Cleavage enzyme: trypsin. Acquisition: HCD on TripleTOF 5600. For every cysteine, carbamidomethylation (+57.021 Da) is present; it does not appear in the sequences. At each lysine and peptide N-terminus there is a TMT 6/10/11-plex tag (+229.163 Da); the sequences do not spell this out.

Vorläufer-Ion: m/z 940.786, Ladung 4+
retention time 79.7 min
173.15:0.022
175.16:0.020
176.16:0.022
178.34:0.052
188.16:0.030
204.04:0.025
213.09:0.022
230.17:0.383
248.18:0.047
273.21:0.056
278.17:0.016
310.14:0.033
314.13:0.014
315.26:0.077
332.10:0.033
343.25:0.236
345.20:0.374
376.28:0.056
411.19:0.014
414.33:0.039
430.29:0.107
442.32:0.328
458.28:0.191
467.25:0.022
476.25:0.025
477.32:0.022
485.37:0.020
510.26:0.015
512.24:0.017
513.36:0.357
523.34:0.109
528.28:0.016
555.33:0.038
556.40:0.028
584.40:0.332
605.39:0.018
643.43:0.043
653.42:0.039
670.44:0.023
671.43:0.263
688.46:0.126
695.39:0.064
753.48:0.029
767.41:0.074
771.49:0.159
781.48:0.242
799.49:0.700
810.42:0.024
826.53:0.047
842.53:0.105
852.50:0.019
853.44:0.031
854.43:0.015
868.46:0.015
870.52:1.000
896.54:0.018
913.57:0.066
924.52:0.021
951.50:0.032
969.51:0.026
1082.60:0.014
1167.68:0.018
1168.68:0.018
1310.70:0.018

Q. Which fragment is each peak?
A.
y1+: 376.28
y2+: 523.34
y4+: 695.39
y5+: 810.42
y6+: 1167.68
b1+: 345.20
b2+: 458.28
b3+: 555.33
b5+: 767.41
b6+: 868.46
b7+: 969.51
b8+: 1082.60
b10+: 1310.70
b7-H2O+: 951.50
a2+: 430.29
intact tag: 230.17
y6+ 13C: 1168.68

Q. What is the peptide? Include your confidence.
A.
1. DLPPDTTLLDLQNNKITEIKDGDFK (prob. 99%)